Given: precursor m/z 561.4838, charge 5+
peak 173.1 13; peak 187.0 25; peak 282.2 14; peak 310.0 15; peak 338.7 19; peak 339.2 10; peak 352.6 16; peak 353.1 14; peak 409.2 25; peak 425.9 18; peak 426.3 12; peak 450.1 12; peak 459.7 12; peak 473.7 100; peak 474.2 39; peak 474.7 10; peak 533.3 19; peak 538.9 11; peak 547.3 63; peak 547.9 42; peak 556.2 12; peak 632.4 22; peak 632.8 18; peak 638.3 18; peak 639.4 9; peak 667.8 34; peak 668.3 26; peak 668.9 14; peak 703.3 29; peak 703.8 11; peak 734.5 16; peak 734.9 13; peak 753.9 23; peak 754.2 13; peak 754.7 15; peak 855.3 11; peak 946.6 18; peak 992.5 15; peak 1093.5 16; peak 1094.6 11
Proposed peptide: RDHMVLLE[Carbamidomethyl]FVTAAGITHGMDELYK [about even] or RDH[Carbamidomethyl]MVLLEFVTAAGITHGMDELYK [less likely] or [Carbamidomethyl]-RDHMVLLEFVTAAGITHGMDELYK [less likely] or RDHM[Carbamidomethyl]VLLEFVTAAGITHGMDELYK [less likely]
Observed mass: 2802.383 Da
Fragment assignments under the best match: y2+ +YK at 310.0, y7+ at 855.3, y8+ +H at 992.5, y9+ +T at 1093.5, y9++ at 547.3, y11++ +GI at 632.4, y12++ +A at 667.8, y13++ +A at 703.3, y14++ +T at 753.9, b3+ +RDH at 409.2, b14+++ at 533.3, b6-H2O+ at 734.5, y9+ 13C at 1094.6

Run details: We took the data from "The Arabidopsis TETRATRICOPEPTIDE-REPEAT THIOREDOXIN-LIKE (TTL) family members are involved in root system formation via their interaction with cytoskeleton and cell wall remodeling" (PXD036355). The sample was prepared from Arabidopsis thaliana. Sample details: material: seedlings (2-week-old); extract: anti-GFP immunoprecipitate. The digesting enzyme was trypsin. Recorded on Orbitrap Fusion. Fragment m/z values are accurate only to about 0.5.